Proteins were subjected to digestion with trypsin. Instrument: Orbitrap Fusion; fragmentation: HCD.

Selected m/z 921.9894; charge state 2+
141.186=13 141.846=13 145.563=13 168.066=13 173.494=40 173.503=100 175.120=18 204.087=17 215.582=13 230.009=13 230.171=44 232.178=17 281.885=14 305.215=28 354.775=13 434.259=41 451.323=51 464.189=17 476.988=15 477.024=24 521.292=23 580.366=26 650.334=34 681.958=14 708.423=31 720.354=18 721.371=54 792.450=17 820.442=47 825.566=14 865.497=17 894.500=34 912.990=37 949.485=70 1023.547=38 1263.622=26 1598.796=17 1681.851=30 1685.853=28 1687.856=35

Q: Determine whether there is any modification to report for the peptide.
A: Yes. Modification entry: a TMTpro tag on the N-terminus, deamidation on Q9 and a TMTpro tag on K10.

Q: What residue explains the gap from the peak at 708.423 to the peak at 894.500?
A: gap=186.077; residue=tryptophan (W); residue mass=186.079

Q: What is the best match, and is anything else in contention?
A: (tmtpro)-ESEAVEWQQ(deam)K(tmtpro)
Confidence: 99%

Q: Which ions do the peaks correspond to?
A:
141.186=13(n/a) 141.846=13(n/a) 145.563=13(n/a) 168.066=13(n/a) 173.494=40(n/a) 173.503=100(n/a) 175.120=18(n/a) 204.087=17(n/a) 215.582=13(n/a) 230.009=13(n/a) 230.171=44(n/a) 232.178=17(n/a) 281.885=14(n/a) 305.215=28(cleaved tag) 354.775=13(n/a) 434.259=41(b(1)) 451.323=51(y(1)) 464.189=17(n/a) 476.988=15(n/a) 477.024=24(n/a) 521.292=23(b(2)) 580.366=26(y(2)) 650.334=34(b(3)) 681.958=14(n/a) 708.423=31(y(3)) 720.354=18(n/a) 721.371=54(b(4)) 792.450=17(a(5)) 820.442=47(b(5)) 825.566=14(n/a) 865.497=17(n/a) 894.500=34(y(4)) 912.990=37(precursor-H2O^2) 949.485=70(b(6)) 1023.547=38(y(5)) 1263.622=26(b(8)) 1598.796=17(n/a) 1681.851=30(n/a) 1685.853=28(n/a) 1687.856=35(n/a)